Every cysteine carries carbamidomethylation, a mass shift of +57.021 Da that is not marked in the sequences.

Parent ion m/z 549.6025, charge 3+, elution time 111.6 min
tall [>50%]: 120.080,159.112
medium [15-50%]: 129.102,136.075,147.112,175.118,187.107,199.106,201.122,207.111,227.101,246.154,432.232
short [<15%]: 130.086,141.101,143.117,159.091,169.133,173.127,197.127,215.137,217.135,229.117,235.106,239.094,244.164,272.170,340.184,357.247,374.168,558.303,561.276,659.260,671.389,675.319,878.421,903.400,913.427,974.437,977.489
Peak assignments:
imm F 120.080
imm W 159.091
a2 159.112
y1 175.118
b2 187.107
internal PE-CO 199.106
internal PE 227.101
y2 246.154
internal PEL 340.184
internal FPE 374.168
y3 432.232
y4 561.276
y5 675.319
y7 903.400
y8 974.437
Suggested sequence: SVFPELANNNEWAR - very high, 99%
Monoisotopic mass: 1645.7849 Da
Precursor error: +0.5 ppm
Share of listed intensity explained: 53%
Backbone bonds with an ion: 8 of 13
Order not fixed by the main ion series: S1-V2, F3-L6

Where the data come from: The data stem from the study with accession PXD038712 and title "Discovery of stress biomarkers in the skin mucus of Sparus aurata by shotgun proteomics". The material is from Sparus aurata. Sample conditions: material: skin mucus; treatment: hypoxia. Enzyme: trypsin. These spectra were measured on Q Exactive.